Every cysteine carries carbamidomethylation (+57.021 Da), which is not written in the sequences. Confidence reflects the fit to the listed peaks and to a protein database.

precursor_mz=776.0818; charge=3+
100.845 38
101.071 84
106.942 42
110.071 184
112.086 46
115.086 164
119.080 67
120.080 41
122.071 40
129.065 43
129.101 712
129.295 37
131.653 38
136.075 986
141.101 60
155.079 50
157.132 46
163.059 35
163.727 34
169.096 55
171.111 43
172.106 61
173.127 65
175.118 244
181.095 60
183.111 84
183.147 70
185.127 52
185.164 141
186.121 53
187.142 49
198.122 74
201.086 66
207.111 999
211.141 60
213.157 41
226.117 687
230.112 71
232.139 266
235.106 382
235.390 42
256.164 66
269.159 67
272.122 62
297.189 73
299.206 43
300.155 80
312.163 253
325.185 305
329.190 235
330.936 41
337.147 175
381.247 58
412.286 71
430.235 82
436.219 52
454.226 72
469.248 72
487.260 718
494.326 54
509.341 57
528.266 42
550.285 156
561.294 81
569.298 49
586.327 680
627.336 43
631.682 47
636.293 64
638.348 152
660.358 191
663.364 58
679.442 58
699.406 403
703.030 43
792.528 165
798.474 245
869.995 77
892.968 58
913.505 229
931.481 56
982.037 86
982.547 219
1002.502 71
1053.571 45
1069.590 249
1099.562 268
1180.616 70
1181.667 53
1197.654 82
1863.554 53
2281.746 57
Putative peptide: AYEPQVEALKQGVDVIVGTPGR
Match confidence: 99%
Runners-up: none close
Elemental formula: C103H168N28O33
Calculated mass: 2325.2329 Da
Precursor mass error: -4.0 ppm
Explained intensity: 63%
Backbone bonds with an ion: 14 of 21
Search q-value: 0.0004
Source protein: RNA helicase (SCO5166, Q9FBJ2)
Location: 92-113
Species: Streptomyces coelicolor
Measured neutral mass: 2325.224 Da
Order taken from the database: A1-Y2, P4-L9, G12-V13
Labelled peaks: immonium Q at 101.071, immonium R-NH3 at 112.086, immonium Y at 136.075, internal-PG at 155.079, internal-AL-CO at 157.132, y1+ at 175.118, internal-AL at 185.127, internal-VI-CO at 185.164, internal-PQ-CO at 198.122, internal-EA at 201.086, a2+ at 207.111, internal-VI at 213.157, internal-PQ at 226.117, y2+ at 232.139, b2+ at 235.106, internal-GVD at 272.122, internal-VEA at 300.155, y3-NH3+ at 312.163, internal-PQV at 325.185, y3+ at 329.190, y4+ at 430.235, internal-EPQV at 454.226, y5-H2O+ at 469.248, y5+ at 487.260, y6-NH3+ at 569.298, y6+ at 586.327, internal-PQVEAL at 638.348, y13++ at 663.364, y7+ at 699.406, y8+ at 798.474, y9+ at 913.505, y19++ at 982.037, y11+ at 1069.590, y12-NH3+ at 1180.616, y12+ at 1197.654

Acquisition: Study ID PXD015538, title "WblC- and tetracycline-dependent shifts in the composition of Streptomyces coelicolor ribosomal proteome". This one is from Streptomyces coelicolor A3(2). Digested with trypsin. Acquisition details: instrument Q Exactive, fragmentation HCD.